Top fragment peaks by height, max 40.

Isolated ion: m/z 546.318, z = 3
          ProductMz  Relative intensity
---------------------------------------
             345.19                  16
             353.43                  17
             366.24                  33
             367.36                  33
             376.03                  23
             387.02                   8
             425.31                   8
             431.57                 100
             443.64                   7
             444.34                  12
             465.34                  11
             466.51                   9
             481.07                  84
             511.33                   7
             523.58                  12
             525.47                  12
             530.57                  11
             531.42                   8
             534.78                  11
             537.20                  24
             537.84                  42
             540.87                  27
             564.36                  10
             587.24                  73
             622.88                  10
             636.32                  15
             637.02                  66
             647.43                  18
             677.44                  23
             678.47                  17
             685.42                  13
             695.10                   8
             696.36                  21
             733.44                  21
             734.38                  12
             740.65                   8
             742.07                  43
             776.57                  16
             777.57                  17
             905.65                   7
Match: (+229.16)-DGPPHQVLVVPLH
Probability correct: 99%
Modified residues: a TMT 6/10/11-plex tag on the N-terminus; Chemical formula: C73[13C]4H122N19[15N]O19; Explained intensity: 48%; Backbone bonds with an ion: 7 of 12; Protein: Pre-rRNA-processing protein TSR1 homolog (TSR1, Q2NL82); Residues: 79-91; Neutral mass: 1635.932 Da; Cleavage: one end was not made by the enzyme
Annotation: b1 at 345.19; y3 at 366.24; b6^2 or y12^3 at 431.57; y4 at 465.34; b7^2 at 481.07; b8^2 at 537.20; y5 at 564.36; b9^2 at 587.24; b10^2 at 636.32; y6 at 677.44; b5 at 733.44; b5 13C at 734.38; y7 at 776.57

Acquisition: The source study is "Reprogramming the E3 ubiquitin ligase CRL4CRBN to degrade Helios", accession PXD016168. The specimen is from Homo sapiens. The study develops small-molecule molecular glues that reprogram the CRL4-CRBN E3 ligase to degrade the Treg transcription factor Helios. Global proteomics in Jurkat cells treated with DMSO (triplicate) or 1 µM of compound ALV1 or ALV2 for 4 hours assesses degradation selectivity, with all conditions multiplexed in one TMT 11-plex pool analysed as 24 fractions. Sample details: run type: fraction series; strain: Jurkat; material: cells; health: T-cell acute lymphoblastic leukemia cell line; time: 4 hours; tmt channels: vehicle (DMSO) x3, ALV1 1 µM, ALV2 1 µM; fraction: 22. Proteins were cut into peptides with trypsin. Fragmentation: CID; instrument: Orbitrap Fusion Lumos. Fragments were measured at unit resolution, so match them within 0.5 m/z.